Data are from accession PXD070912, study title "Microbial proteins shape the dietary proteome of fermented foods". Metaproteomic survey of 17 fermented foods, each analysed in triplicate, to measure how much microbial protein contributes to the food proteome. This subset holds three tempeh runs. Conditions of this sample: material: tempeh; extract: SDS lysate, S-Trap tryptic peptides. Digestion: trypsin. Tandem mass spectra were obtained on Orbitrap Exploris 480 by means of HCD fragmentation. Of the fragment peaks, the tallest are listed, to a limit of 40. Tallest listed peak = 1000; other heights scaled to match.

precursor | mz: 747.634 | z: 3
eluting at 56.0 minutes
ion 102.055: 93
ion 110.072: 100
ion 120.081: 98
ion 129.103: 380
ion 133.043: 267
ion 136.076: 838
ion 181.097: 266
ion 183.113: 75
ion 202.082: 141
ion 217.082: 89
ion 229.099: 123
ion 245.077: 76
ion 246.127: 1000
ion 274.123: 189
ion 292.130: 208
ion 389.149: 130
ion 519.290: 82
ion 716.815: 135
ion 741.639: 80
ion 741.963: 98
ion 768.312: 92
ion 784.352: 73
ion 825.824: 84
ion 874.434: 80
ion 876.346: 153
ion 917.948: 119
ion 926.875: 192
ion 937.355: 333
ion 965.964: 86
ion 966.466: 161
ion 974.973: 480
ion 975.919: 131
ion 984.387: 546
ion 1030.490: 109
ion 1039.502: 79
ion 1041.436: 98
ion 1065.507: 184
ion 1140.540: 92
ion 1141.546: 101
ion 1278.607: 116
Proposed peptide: C[Carbamidomethyl]LDTTDFC[Carbamidomethyl]YKPC[Carbamidomethyl]KSSDED
Confidence: 90%
Formula: C91H137N23O37S3; Theoretical neutral mass: 2239.8708 Da; Bonds covered: 6 of 17; Cleavage: one end was not made by the enzyme; Residues whose order the peaks leave open: C1-L2, F7-K10, P11-D18
Marked peaks: 937.355 is y8; 768.312 is y12(2+); 825.824 is y13(2+); 876.346 is y14(2+); 926.875 is y15(2+); 984.387 is y16(2+); 274.123 is b2; 389.149 is b3; 245.077 is y2-H2O; 133.043 is a1; 246.127 is a2; 741.963 is prec-NH3(3+); 217.082 is int(DT); 102.055 is Imm-E; 120.081 is Imm-F; 136.076 is Imm-Y